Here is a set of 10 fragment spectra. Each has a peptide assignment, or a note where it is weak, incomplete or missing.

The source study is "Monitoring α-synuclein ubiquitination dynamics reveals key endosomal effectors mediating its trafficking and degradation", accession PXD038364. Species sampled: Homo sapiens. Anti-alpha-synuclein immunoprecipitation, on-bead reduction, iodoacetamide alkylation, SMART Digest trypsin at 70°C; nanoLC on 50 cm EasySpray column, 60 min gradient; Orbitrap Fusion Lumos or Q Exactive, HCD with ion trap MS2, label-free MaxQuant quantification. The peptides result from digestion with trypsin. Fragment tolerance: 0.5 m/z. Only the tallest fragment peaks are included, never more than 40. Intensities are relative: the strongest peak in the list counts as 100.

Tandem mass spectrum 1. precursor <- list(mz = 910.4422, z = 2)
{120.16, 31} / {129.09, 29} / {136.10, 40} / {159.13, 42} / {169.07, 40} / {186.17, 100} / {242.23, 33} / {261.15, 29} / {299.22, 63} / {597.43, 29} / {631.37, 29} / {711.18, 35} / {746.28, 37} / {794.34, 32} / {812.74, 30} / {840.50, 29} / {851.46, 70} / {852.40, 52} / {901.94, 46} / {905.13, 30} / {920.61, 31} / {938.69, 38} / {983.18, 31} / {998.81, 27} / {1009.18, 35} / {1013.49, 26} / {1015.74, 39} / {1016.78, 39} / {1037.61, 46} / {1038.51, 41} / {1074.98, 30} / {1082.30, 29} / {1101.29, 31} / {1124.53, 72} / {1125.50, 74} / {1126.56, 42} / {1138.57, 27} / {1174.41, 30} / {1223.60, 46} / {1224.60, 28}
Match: GQLQGIVSWGYGC[+125.0477]AQK (probable)
Assigned peaks:
y1-H2O 129.09
immonium Y 136.10
immonium W 159.13
b2-NH3 169.07
b2 186.17
b3 299.22
b6 597.43
y5 631.37
y6 794.34
y7 851.46
y8 1037.61
y9 1124.53
y10 1223.60
y10 isotope 1224.60

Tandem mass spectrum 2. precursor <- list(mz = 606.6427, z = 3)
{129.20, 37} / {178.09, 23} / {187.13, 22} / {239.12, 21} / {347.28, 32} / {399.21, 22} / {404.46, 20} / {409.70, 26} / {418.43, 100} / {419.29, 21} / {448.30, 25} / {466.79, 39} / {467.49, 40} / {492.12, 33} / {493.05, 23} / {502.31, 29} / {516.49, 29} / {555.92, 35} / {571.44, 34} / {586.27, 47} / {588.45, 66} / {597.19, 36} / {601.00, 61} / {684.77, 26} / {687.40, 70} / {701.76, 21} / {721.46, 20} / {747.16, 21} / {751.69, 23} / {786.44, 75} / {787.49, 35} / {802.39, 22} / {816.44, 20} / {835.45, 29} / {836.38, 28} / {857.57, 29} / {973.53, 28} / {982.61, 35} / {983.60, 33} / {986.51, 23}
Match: RELHGQNPVVTPC[+125.0477]NK selected as M+1 (probable)
Assigned peaks:
a1 129.20
b3 399.21
b7-NH3++ or b7-H2O++ 409.70
b7++ 418.43
b8++ 466.79
y8++ 492.12
b9++ 516.49
y4 586.27
y5 687.40
b6 721.46
y6 786.44
y6 isotope 787.49
b7 835.45
y8 982.61

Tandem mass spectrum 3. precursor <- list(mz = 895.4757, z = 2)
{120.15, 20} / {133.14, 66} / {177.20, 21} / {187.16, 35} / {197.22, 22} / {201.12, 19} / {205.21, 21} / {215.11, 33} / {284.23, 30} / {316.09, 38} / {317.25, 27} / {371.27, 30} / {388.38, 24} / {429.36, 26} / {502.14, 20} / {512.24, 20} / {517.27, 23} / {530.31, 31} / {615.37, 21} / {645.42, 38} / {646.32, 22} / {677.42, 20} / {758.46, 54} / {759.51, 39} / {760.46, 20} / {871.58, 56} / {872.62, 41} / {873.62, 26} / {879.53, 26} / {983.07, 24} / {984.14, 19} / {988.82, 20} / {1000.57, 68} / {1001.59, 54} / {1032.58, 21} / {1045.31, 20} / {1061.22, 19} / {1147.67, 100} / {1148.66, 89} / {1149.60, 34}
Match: ITSC[+125.0477]IFQ[+0.9840]LLQEAGIK (favoured); or ITSC[+125.0477]IFQLLQ[+0.9840]EAGIK (outside chance)
The doubt is over which residue is modified.
Assigned peaks (top candidate):
immonium F 120.15
a2 187.16
b2-H2O 197.22
b2 215.11
b3-H2O 284.23
y3 317.25
y4-NH3 371.27
y4 388.38
b4-H2O 512.24
y5 517.27
b4 530.31
a5 615.37
y6 645.42
y7 758.46
y8 871.58
y9 1000.57
y9 isotope 1001.59
b8 1032.58
y10 1147.67
y10 isotope 1148.66

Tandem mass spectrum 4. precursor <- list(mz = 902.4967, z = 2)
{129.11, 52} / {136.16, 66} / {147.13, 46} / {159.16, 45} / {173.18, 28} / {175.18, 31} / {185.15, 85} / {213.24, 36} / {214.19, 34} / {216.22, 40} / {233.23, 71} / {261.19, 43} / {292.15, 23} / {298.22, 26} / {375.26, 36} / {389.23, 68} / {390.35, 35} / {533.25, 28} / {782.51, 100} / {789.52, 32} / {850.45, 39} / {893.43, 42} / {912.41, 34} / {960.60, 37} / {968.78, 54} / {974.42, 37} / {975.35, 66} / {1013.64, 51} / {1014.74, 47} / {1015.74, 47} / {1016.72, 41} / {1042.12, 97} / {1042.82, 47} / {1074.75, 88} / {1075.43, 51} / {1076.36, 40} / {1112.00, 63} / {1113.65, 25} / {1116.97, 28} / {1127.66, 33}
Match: SKFGANAILGVSLAVC[+125.0477]K selected as M+1 (uncertain)
Assigned peaks:
y1-H2O 129.11
y1 147.13
b2 216.22
y2 375.26
b8 789.52
parent-H2O++ 893.43
y10 1127.66

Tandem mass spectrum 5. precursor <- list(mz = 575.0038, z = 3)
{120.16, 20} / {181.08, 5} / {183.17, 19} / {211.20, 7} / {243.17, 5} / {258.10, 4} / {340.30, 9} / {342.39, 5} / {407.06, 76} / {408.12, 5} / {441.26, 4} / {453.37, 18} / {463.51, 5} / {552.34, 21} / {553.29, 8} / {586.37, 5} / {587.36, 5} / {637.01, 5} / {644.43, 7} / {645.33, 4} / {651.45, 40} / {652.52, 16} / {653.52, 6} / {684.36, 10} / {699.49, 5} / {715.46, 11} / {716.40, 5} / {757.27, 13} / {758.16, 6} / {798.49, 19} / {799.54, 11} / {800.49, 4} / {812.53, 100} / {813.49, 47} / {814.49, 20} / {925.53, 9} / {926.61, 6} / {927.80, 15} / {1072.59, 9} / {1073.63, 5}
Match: PIELVVFLPALC[+125.0477]RK (probable)
Assigned peaks:
immonium F 120.16
a2 183.17
b2 211.20
b3 340.30
y6++ 407.06
b4 453.37
y7++ 463.51
b5 552.34
b5 isotope 553.29
y9++ 586.37
y4 644.43
b6 651.45
b6 isotope 652.52
y5 715.46
y5 isotope 716.40
y12++ 757.27
b7 798.49
b7 isotope 799.54
y6 812.53
y7 925.53
y7 isotope 926.61
y8 1072.59
y8 isotope 1073.63

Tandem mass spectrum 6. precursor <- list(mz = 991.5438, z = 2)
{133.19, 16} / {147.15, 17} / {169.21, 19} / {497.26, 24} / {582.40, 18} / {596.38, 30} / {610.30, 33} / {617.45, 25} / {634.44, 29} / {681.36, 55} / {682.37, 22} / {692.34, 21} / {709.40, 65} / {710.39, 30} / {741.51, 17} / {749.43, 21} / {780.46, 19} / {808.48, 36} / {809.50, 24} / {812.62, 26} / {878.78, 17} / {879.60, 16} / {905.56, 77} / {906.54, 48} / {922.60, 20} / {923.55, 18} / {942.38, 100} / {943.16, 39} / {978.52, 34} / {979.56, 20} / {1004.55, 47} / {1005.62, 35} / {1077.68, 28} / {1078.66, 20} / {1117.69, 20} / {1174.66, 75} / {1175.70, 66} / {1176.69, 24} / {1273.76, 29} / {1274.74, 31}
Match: VPC[+125.0477]GNIVGLVGVDQFLVK (probable)
Assigned peaks:
y1 147.15
a2 169.21
b5 596.38
y5-NH3 617.45
y5 634.44
a6 681.36
b6-NH3 692.34
b6 709.40
b6 isotope 710.39
y6 749.43
a7 780.46
b7 808.48
b7 isotope 809.50
y8 905.56
y8 isotope 906.54
y17++ 942.38
b9 978.52
b9 isotope 979.56
y9 1004.55
y9 isotope 1005.62
b10 1077.68
b10 isotope 1078.66
y10 1117.69
y11 1174.66
y11 isotope 1175.70
y12 1273.76

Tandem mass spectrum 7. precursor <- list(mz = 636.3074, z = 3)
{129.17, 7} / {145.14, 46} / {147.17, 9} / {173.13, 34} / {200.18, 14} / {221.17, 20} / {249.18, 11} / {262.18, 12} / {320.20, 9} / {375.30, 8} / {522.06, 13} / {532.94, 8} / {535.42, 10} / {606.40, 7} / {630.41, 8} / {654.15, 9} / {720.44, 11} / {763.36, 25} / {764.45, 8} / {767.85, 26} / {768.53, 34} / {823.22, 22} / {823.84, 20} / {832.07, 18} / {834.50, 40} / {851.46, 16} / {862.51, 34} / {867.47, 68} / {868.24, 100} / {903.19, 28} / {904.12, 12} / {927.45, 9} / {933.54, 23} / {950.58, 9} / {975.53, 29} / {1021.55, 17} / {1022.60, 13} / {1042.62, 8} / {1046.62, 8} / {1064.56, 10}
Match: TAAQC[+125.0477]LEHYEFLLDK selected as M+1 (probable)
Assigned peaks:
y1-H2O 129.17
a2 145.14
y1 147.17
b2 173.13
y2 262.18
y3 375.30
y8++ 532.94
y10++ 654.15
y11++ 767.85
b13++ or y12-H2O++ 823.22
y12++ 832.07
y13++ 867.47
y14++ 903.19
y7 927.45
y8-H2O 1046.62
y8 1064.56

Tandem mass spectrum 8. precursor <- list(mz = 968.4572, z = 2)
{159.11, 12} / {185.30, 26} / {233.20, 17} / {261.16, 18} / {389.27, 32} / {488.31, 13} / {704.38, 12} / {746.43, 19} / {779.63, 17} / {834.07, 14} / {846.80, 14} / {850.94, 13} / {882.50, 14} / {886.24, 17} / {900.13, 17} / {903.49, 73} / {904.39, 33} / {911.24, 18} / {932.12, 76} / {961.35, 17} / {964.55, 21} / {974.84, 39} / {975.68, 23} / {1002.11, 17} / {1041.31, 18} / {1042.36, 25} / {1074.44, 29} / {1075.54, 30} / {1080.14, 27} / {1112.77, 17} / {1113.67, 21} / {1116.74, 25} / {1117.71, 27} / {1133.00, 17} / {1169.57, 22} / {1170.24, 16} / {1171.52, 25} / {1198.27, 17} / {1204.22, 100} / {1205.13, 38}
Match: unassigned

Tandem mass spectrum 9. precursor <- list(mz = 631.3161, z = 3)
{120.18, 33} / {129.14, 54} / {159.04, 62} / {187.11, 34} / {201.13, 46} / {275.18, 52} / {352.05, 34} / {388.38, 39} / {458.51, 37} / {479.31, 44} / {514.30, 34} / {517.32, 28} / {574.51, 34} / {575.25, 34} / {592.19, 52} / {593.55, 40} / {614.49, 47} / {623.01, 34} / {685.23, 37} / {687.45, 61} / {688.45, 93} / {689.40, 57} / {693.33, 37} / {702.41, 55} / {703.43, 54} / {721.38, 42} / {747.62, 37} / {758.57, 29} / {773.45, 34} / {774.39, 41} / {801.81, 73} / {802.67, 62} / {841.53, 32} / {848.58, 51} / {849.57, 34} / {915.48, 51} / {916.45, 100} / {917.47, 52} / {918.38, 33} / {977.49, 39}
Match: EIVHIQAGQC[+125.0477]GNQ[+0.9840]IGAK (outside chance); or EIVHLQAGQC[+125.0477]GNQ[+0.9840]IGAK (outside chance); or EIVHIQAGQ[+0.9840]C[+125.0477]GNQIGAK (outside chance); or EIVHIQ[+0.9840]AGQC[+125.0477]GNQIGAK (outside chance)
Assigned peaks (top candidate):
y1-H2O 129.14
y3 275.18
y4 388.38
b4 479.31
y5 517.32
y7 688.45
b6-H2O 702.41
b7-H2O 773.45
b8 848.58
b8 isotope 849.57
y8 916.45
y8 isotope 917.47

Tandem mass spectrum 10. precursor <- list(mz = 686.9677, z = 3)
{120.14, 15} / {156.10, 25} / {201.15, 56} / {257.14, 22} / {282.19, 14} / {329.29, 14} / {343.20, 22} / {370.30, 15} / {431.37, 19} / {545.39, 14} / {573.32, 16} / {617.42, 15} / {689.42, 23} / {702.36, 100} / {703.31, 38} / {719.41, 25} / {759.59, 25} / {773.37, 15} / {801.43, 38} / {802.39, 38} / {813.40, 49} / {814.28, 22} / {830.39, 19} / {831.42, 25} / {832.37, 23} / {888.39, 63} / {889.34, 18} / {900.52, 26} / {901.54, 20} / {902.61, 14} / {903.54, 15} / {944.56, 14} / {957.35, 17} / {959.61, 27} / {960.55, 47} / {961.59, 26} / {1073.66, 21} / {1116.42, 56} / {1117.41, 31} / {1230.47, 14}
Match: KEAESC[+125.0477]DC[+125.0477]LQGFQLTH (probable)
Assigned peaks:
immonium F 120.14
y1 156.10
y2 257.14
b3 329.29
y3 370.30
b5 545.39
y6 702.36
y6 isotope 703.31
b6 773.37
y12++ 801.43
y7-NH3 813.40
y7-NH3 isotope 814.28
y7 830.39
b7 888.39
b7 isotope 889.34
b8 1116.42
b8 isotope 1117.41